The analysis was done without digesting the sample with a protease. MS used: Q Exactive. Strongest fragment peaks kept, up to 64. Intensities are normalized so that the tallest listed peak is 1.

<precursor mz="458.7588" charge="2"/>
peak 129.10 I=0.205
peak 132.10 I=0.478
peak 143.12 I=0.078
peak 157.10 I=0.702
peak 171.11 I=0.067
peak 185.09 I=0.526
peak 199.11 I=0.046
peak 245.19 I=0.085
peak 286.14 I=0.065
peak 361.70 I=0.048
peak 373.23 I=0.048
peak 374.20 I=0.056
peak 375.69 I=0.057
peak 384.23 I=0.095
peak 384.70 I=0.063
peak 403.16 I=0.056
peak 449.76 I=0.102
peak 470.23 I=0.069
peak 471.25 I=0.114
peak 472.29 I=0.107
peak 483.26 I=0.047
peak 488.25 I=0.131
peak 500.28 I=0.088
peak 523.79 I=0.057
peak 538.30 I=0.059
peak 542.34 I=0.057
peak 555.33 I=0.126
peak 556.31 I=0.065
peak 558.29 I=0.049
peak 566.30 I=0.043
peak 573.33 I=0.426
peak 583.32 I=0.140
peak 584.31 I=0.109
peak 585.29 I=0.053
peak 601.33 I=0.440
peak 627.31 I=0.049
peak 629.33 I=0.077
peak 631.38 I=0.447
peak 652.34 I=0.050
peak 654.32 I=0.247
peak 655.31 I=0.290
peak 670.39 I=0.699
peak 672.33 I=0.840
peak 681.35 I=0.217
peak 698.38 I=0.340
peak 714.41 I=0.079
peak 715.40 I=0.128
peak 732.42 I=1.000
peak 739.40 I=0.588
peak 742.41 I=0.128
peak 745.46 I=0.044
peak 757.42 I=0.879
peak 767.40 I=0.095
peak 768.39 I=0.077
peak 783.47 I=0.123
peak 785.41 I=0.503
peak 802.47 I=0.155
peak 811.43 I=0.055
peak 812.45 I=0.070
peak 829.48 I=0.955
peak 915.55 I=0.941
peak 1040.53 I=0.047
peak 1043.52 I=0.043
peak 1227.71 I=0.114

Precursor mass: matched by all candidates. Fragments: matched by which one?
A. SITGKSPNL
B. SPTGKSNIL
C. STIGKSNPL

B, SPTGKSNIL.

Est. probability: 0.99
Peak identities:
132.10  y1
245.19  y2
631.38  y6
732.42  y7
829.48  y8
185.09  b2
286.14  b3
471.25  b5
558.29  b6
672.33  b7
785.41  b8
714.41  y7-H2O
715.40  y7-NH3
812.45  y8-NH3
654.32  b7-H2O
655.31  b7-NH3
767.40  b8-H2O
768.39  b8-NH3
384.70  b8-NH3++
157.10  a2
757.42  a8
171.11  int PT-CO
199.11  int PT
374.20  int TGKS
384.23  int PTGK